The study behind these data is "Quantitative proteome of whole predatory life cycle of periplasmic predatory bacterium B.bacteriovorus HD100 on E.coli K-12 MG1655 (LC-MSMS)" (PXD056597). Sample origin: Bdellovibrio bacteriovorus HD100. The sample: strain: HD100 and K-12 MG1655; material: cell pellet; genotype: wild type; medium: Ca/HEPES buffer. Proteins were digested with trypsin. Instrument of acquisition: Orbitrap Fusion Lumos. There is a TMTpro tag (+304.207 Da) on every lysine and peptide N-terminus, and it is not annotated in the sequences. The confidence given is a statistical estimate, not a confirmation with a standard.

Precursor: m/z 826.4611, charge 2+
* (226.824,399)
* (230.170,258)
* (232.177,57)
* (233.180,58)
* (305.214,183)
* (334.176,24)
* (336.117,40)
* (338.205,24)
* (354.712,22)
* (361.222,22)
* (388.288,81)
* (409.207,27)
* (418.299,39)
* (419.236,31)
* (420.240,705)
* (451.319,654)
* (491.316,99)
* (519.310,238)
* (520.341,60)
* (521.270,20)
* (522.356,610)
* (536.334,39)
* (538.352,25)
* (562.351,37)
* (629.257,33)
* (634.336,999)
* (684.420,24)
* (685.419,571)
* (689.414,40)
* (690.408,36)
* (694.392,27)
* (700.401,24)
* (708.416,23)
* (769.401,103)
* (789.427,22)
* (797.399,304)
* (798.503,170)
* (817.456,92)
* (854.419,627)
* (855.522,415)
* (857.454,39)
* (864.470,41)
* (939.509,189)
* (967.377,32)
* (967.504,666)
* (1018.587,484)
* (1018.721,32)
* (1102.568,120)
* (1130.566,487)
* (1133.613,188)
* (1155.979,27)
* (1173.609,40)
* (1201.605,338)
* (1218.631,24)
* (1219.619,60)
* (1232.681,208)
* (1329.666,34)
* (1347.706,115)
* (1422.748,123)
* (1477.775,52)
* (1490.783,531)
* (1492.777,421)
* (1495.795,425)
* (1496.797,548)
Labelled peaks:
634.336  b3
420.240  b1
967.504  b6
451.319  y1
854.419  b5
522.356  y2
685.419  y3
1130.566  b7
1018.587  y6
855.522  y5
1201.605  b8
797.399  b4
519.310  b2
1232.681  y8
939.509  a6
1133.613  y7
305.214  intact tag
798.503  y4
1102.568  a7
769.401  a4
491.316  a2
817.456  prec-H2O++
336.117  internal DYG
1173.609  a8
334.176  internal YGL
Match: DVDYGLYAK
Reliability: 99%
Could also be: none close
Modified residues: only the fixed ones; Calculated monoisotopic mass: 1650.9114 Da; Precursor error: -2.3 ppm; Matched intensity: 69%; Protein: Putative Zn-dependent protease (tldD, Q6MPA1); Protein positions: 363-371; Protein's organism: Bdellovibrio bacteriovorus; Neutral mass: 1650.908 Da; Stretches of unproven order: none